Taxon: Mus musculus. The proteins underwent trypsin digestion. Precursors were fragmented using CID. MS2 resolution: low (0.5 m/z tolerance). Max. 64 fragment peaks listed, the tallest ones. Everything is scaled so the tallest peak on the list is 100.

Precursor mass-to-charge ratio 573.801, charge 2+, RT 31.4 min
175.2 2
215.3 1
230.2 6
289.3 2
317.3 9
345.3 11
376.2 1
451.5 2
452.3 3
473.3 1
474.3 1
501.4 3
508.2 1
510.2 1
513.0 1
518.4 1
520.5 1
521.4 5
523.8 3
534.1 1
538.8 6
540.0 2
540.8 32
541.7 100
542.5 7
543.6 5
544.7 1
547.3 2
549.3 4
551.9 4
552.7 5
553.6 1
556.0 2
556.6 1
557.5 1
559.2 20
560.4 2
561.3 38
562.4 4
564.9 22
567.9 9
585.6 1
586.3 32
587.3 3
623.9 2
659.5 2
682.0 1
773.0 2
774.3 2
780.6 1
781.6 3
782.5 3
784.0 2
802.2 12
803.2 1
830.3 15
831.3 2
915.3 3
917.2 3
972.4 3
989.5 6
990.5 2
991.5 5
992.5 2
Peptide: [TMT6plex]-SPGDSELGR 99%
Molecular formula: C44[13C]4H80N13[15N]O18 | Calculated monoisotopic mass: 1145.5880 Da | Intensity explained: 35% | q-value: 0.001 | Source protein: Nucleolar protein 4-like (Nol4l, Q3UH85) | Organism: Mus musculus | Precursor neutral mass: 1145.587 Da
Ion assignments: 345.3 = y3 +LGR, 561.3 = y5 +SE, 830.3 = y8 +PGD, 317.3 = b1 +[TMT6plex]-S, 586.3 = b4 +PGD, 802.2 = b6 +SE, 915.3 = b7 +L, 972.4 = b8 +G, 564.9 = precursor-H2O^2+, 562.4 = y5 isotope, 587.3 = b4 isotope, 803.2 = b6 isotope, 831.3 = y8 isotope